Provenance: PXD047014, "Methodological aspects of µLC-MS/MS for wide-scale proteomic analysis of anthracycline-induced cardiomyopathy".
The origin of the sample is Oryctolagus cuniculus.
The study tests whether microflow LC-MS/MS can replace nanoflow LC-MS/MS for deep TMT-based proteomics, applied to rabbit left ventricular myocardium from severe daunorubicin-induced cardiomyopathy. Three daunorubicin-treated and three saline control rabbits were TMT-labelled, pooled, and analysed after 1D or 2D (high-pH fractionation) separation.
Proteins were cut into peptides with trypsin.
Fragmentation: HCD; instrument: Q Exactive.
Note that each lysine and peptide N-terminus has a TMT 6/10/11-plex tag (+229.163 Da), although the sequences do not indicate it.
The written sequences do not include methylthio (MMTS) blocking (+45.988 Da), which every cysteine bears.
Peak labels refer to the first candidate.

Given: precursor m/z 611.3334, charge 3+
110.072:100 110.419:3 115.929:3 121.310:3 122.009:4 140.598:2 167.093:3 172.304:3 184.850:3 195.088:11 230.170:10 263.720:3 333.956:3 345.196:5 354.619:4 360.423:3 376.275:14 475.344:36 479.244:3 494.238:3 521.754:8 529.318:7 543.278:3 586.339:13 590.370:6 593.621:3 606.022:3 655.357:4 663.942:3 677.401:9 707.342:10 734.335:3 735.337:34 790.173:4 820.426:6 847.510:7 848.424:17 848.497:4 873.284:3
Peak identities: immonium H (110.072), internal HG-CO (167.093), internal HG (195.088), tag ion (230.170), b1 (345.196), y1 (376.275), y2 (475.344), b8++ (521.754), b3 (529.318), b4 (586.339), y3 (590.370), y4 (677.401), a5 (707.342), b5 (735.337), a6 (820.426), y6 (847.510), b6 (848.424)
Candidate peptides:
#1 DLAGCIHGLSN(+0.98)VK, probability 99%
PTMs: deamidation on N11
Formula: C73[13C]8H136N18[15N]2O23S2
Mass error: +2.5 ppm
Intensity explained: 80%
Protein: Isocitrate dehydrogenase [NADP] (IDH2, A0A5F9DQ55)
Protein's organism: Oryctolagus cuniculus
Neutral mass: 1830.978 Da
Order taken from the database: L2-A3